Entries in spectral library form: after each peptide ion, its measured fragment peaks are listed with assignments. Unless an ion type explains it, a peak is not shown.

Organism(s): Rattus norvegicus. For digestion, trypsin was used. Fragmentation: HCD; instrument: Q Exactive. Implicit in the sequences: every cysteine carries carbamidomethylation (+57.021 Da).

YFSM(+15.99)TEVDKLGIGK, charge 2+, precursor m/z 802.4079
147.113	11	y1
186.124	11	y2-18
204.134	68	y2
235.075	14	SM(+15.99) internal
283.144	100	a2
311.138	33	b2
317.218	11	y3
318.112	5	SM(+15.99)T-18 internal
336.122	6	SM(+15.99)T internal
374.238	33	y4
380.159	8	b3-18
398.169	17	b3
465.167	6	SM(+15.99)TE internal
487.323	18	y5
527.198	7	b4-18
615.424	20	y6
647.338	21	y12^2
730.443	25	y7
793.401	5	precursor-18^2
793.894	7	precursor-17^2
829.518	28	y8
958.557	28	y9
1041.583	6	y10-18
1059.602	35	y10
1142.646	8	y11-64
1206.630	7	y11
1223.585	5	b11-64
1229.668	28	y12-64
1287.595	10	b11
1293.666	24	y12
Assignment confidence: near certain